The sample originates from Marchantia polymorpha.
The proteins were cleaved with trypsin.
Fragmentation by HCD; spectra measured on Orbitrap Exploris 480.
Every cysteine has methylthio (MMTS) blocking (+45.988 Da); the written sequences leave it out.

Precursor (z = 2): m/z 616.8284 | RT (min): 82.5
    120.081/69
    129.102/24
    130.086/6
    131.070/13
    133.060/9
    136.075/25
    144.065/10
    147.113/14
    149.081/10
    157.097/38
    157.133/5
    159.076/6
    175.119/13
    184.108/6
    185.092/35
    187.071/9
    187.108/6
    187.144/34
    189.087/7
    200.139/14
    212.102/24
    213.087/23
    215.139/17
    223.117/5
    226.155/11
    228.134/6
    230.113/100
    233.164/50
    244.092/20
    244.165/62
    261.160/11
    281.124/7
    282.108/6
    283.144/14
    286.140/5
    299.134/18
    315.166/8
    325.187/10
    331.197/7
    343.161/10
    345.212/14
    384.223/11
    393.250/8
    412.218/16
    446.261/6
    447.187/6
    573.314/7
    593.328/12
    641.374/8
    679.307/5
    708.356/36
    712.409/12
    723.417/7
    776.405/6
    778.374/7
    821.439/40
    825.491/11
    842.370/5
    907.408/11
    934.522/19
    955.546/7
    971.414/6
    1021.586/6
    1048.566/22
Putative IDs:
  SPNLIDFTTPK, secure
Calculated mass: 1231.6449 Da
Matched intensity: 50%
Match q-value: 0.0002
Protein match: Uncharacterized protein (AXG93_2752s1650, A0A176VTM5)
Protein positions: 1023-1033
Taxon: Marchantia polymorpha
Neutral mass: 1231.642 Da
Stretches of unproven order: none
Matched peaks: 120.081 Imm-F; 129.102 y1-H2O; 130.086 y1-NH3; 147.113 y1; 157.097 a2; 184.108 PN-CO internal; 185.092 b2; 200.139 NL-CO internal; 212.102 PN internal; 226.155 y2-H2O; 228.134 NL internal; 244.165 y2; 281.124 b3-H2O; 282.108 b3-NH3; 299.134 b3; 325.187 PNL internal; 345.212 y3; 384.223 a4; 412.218 b4; 446.261 y4; 573.314 y10++; 593.328 y5; 708.356 y6; 821.439 y7; 934.522 y8; 1048.566 y9